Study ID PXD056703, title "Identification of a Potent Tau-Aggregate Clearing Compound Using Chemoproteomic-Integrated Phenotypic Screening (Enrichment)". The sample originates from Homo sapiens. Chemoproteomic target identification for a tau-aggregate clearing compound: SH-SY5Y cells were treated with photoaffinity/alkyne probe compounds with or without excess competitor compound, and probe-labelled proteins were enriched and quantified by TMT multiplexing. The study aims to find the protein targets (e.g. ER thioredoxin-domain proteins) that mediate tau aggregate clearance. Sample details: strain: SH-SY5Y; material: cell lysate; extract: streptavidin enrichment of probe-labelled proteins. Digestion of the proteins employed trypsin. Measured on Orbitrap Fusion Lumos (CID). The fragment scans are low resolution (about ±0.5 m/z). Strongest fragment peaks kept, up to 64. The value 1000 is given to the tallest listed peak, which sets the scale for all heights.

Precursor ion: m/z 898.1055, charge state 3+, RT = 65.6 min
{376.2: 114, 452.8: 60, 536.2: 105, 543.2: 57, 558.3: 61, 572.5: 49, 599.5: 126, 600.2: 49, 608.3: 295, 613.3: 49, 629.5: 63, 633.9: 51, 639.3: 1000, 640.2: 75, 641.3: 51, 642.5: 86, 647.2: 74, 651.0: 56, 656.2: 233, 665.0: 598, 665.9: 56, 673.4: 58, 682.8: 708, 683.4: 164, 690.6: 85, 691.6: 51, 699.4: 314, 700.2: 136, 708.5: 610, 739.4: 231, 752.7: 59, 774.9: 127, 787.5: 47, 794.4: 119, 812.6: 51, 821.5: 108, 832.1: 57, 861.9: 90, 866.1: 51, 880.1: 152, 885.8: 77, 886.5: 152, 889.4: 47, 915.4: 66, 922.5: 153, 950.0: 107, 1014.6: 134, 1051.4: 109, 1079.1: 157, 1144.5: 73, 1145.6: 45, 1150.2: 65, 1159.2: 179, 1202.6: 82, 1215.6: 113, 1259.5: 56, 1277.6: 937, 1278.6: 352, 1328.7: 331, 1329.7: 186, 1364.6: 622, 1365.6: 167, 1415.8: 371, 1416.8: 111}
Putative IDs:
1. K(tmt)AEDIENDALSPEEQEEC(cam)K(tmt), 0.95
Formula: C106[13C]8H184N26[15N]2O44S | Calculated mass: 2691.2951 Da | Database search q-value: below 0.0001 | Protein: E3 SUMO-protein ligase RanBP2 (RANBP2, P49792) | Location: 690-708 | Protein's organism: Homo sapiens | Measured neutral mass: 2691.295 Da
Peak assignments: y8++ 639.3 | y8+ 1277.6 | y9++ 682.8 | y9+ 1364.6 | b11++ 708.5 | b10++ 665.0 | b11+ 1415.8 | y8+ isotope 1278.6 | b10+ 1328.7 | b11-H2O++ 699.4 | b9++ 608.3 | y10++ 739.4 | b10+ isotope 1329.7 | b18++ or y18-H2O++ 1159.2 | y9+ isotope 1365.6 | b17++ 1079.1 | y5+ 922.5 | b16++ 1014.6 | y11++ 774.9 | b9-H2O++ 599.5 | y4+ 794.4 | y1+ 376.2 | b9+ 1215.6 | b11+ isotope 1416.8 | y6+ 1051.4 | b13++ 821.5 | b15++ 950.0 | y2+ 536.2 | b14++ 885.8 | b8+ 1144.5 | b6+ 915.4 | b3+ 558.3 | b4+ 673.4 | y8-H2O+ 1259.5 | y13++ 889.4 | b8+ isotope 1145.6